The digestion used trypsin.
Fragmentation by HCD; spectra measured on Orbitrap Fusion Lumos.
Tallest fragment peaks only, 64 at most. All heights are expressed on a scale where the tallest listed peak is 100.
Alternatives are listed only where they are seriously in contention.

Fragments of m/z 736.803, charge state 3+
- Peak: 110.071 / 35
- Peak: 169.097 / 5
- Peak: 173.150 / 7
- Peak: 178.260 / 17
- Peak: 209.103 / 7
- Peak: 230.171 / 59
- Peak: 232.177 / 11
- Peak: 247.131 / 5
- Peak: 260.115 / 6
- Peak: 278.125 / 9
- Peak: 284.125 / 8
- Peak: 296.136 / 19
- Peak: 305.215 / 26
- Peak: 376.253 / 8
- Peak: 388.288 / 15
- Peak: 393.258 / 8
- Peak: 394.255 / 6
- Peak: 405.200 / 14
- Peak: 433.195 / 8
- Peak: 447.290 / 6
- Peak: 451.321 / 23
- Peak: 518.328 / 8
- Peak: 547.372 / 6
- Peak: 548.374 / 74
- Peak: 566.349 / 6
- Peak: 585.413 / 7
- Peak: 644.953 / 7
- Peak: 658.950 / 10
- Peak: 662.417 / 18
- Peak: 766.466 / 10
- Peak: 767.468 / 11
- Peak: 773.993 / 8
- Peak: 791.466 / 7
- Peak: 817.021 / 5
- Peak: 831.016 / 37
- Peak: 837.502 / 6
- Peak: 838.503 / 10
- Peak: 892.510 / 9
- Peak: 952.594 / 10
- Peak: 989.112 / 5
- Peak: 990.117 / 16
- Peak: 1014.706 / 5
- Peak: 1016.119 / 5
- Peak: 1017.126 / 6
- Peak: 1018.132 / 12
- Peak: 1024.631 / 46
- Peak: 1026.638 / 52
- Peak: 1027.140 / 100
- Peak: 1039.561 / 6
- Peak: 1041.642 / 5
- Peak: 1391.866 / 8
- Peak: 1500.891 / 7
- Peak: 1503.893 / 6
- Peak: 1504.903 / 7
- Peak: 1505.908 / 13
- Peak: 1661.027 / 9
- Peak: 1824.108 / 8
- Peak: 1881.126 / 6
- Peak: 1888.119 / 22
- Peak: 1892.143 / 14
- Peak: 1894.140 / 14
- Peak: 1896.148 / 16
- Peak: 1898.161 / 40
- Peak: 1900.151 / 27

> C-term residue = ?
Lysine, K.

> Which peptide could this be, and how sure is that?
[TMTpro]-K[TMTpro]K[TMTpro]FTENPK[TMTpro] [almost certain]

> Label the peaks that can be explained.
[(305.215, "tag ion"), (451.321, "y1"), (548.374, "y2"), (585.413, "b2²⁺"), (658.950, "b3²⁺"), (662.417, "y3"), (773.993, "b5²⁺"), (791.466, "y4"), (831.016, "b6²⁺"), (892.510, "y5"), (1661.027, "b6")]

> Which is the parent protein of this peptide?
Hydroxyacyl-coenzyme A dehydrogenase, mitochondrial (Hadh, Q61425), residues 80 to 87.

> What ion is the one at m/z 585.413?
It is b2²⁺ at m/z 585.413: the first 2 residues (KK), charge 2+.

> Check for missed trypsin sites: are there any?
Number missed: 2, directly after K1 and K2.

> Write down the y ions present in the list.
y1, y2, y3, y4 and y5.